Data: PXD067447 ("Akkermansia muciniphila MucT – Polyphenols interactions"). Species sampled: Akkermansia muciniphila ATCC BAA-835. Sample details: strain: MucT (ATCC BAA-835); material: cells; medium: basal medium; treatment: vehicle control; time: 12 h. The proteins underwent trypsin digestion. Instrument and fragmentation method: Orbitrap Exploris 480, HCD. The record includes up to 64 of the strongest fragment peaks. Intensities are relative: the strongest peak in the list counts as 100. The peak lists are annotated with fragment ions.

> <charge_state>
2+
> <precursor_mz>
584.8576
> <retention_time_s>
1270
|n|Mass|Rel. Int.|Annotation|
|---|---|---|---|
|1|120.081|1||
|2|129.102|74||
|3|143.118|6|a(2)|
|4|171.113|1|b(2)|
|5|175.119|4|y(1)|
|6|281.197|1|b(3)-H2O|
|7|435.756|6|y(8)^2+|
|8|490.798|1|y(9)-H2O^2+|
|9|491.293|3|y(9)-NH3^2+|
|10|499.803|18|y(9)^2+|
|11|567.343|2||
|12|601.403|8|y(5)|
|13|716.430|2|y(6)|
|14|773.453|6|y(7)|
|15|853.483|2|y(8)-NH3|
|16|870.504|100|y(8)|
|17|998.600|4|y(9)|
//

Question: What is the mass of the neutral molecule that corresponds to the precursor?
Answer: 1167.701 Da, found by subtracting 1.00728 from the m/z and multiplying the difference by 2.

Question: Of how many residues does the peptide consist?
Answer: Peptide length = 11 residues.

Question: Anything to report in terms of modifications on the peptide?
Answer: No, there is none to report.

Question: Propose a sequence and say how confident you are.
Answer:
1. GIKPGDTLVLR (0.99)

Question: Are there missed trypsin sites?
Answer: No site was missed.

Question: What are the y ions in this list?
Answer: y1, y5, y6, y7, y8 and y9.

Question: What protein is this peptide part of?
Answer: Alpha-1,3-galactosidase B (glaB, B2UNU8), residues 421 to 431.